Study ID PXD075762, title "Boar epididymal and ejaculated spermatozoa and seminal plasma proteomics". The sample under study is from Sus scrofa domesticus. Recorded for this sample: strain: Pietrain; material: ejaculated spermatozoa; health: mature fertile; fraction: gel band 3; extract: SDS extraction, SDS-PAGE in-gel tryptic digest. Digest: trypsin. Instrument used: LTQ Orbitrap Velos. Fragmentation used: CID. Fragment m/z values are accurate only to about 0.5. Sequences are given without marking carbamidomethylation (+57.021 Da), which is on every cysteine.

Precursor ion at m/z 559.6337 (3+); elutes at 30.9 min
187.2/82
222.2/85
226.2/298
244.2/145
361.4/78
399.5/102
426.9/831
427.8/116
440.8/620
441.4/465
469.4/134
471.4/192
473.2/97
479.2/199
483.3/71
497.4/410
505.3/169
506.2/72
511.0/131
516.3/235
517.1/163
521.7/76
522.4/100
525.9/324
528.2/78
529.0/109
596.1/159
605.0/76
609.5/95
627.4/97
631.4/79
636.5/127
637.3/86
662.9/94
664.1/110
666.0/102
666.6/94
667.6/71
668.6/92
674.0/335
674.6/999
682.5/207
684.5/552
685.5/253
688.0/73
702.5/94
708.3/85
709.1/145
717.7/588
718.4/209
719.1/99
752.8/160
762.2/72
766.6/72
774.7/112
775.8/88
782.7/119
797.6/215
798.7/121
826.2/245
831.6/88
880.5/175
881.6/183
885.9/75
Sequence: [Acetyl]-AEASRWHLGGTPKPK
Assignment confidence: very strong, 99%
Runners-up: nothing close
Chemical formula: C75H117N23O21; Theoretical neutral mass: 1675.8794 Da; Mass error: -0.1 ppm; Bonds covered: 7 of 14; Order not shown by the fragments: E2-A3, S4-H7, G10-T11, P12-K13, P14-K15
Interpreted peaks:
| m/z | ion |
|---|---|
| 440.8 | b7^2 |
| 717.7 | b13^2 |
| 684.5 | y7 |
| 497.4 | b8^2 |
| 525.9 | b9^2 |
| 685.5 | y7 iso1 |
| 797.6 | y8 |
| 682.5 | y12^2 |
| 880.5 | b7 |
| 244.2 | y2 |
| 469.4 | y4 |
| 798.7 | y8 iso1 |
| 782.7 | y14^2 |
| 399.5 | y8^2 |
| 627.4 | y6 |
| 609.5 | y6-H2O |
| 605.0 | b11^2 |